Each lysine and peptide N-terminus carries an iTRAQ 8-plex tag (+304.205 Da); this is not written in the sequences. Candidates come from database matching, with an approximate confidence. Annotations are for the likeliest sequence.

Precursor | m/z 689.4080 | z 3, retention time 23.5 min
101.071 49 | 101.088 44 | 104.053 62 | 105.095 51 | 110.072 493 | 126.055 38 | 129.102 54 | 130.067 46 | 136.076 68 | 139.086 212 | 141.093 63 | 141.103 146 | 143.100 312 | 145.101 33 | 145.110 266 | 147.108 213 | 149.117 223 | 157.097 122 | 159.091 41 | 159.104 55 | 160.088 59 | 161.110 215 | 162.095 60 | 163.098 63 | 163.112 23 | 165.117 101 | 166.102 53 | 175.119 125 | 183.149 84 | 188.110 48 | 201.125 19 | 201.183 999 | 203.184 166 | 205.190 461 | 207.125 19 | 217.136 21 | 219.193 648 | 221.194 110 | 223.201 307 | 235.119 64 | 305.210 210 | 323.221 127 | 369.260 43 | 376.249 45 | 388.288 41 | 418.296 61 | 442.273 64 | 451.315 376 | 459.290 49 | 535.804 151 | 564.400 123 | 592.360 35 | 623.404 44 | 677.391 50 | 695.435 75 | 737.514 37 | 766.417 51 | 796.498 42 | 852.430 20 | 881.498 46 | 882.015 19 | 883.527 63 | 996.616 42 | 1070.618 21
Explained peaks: y1 451.315; y2 564.400; y3 695.435; y4 796.498; y5 883.527; y5 2+ 442.273; y6 996.616; b1 737.514; b1 2+ 369.260; b4 1070.618; b4 2+ 535.804; b5 2+ 592.360; b7-H2O 2+ 677.391; imm M 104.053
Sequences that fit:
* KMSDISTMLK (confidence 0.90)
Calculated mass: 2065.2043 Da
Explained intensity: 15%
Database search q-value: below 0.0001
Protein: Apolipoprotein Eb (A0A3Q1F5C2)
Organism: Acanthochromis polyacanthus
Order not fixed by the main ion series: M2-D4

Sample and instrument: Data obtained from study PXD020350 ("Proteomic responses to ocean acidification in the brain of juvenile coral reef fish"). Biological source: Acanthochromis polyacanthus. Sample conditions: material: whole brain; time: juvenile, 5 weeks old; extract: protein, tryptic peptides, SCX fractionated; mixed channels: control and elevated CO2 (short-term, long-term, inter-generational) for sensitive and tolerant parental phenotypes. The digest was prepared with trypsin. Note that the instrument was Q Exactive HF.